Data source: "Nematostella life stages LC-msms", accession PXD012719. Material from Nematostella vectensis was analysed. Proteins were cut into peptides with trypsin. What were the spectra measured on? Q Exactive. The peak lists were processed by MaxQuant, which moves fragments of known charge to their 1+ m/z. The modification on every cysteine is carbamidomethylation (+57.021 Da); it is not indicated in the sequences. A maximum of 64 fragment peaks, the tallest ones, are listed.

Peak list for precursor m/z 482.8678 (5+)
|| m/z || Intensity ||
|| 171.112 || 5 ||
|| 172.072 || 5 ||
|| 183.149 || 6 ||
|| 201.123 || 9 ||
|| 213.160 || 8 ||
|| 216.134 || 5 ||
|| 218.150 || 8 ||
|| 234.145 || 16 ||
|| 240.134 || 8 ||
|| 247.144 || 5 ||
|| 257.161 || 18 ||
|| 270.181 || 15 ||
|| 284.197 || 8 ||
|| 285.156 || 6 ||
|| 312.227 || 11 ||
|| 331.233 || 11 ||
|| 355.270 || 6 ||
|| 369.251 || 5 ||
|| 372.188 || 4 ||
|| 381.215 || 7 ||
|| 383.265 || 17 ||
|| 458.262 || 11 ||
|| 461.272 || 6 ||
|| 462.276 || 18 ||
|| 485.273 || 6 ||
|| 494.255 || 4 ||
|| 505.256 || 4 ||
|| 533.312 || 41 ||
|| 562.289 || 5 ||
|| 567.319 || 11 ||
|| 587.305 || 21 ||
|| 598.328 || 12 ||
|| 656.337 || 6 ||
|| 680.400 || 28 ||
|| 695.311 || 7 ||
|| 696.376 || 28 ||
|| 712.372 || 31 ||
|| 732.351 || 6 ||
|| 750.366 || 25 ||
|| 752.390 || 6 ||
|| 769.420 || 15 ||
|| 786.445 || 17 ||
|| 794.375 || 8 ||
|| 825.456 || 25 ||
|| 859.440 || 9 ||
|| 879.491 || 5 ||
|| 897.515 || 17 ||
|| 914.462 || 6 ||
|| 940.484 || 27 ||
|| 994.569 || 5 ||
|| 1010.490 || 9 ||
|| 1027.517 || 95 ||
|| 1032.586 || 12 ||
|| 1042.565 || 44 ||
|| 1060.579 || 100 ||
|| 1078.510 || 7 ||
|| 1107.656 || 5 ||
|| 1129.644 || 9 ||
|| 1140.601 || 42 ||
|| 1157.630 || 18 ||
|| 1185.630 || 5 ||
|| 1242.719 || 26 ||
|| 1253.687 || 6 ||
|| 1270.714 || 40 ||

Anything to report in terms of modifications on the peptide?
Modifications to report: none.

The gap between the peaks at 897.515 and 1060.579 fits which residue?
The gap amounts to 163.064; the matching residue is tyrosine (Y) at residue mass 163.063.

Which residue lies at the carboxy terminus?
That is lysine (K).

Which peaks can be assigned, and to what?
y2 +SK = 234.145, y4 +QV = 461.272, y5 +H = 598.328, y6 +N = 712.372, y7 +I = 825.456, y8 +D = 940.484, y9 +S = 1027.517, y10 +L = 1140.601, y11 +L = 1253.687, b4 = 372.188, b5 +L = 485.273, b7 +GN = 656.337, b8 +L = 769.420, b9 +K = 897.515, b10 +Y = 1060.579, b11 +P = 1157.630, b12 +L = 1270.714, y2-H2O = 216.134, y9-NH3 = 1010.490, y9-H2O++ = 505.256, y10-NH3++ = 562.289, b2-H2O = 240.134, b8-NH3 = 752.390, b10-H2O = 1042.565, a10 = 1032.586, a11 = 1129.644, a12 = 1242.719, internal GL = 171.112, internal GN = 172.072, internal LS = 201.123, internal LGN = 285.156

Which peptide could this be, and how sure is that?
#1 KEGGLGNLKYPLLSDINHQVSK - confident

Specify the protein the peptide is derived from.
thioredoxin-dependent peroxiredoxin (NEMVEDRAFT_v1g188090, A7SC77), residues 140 to 161; it is shared, with other genes numbering 1.

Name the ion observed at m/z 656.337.
The ion b7 accounts for m/z 656.337: the first 7 residues (KEGGLGN), charge 1+.

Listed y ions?
y2, y4, y5, y6, y7, y8, y9, y10 and y11.

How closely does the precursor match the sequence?
Error +0.4 ppm vs. calculated m/z 482.8676.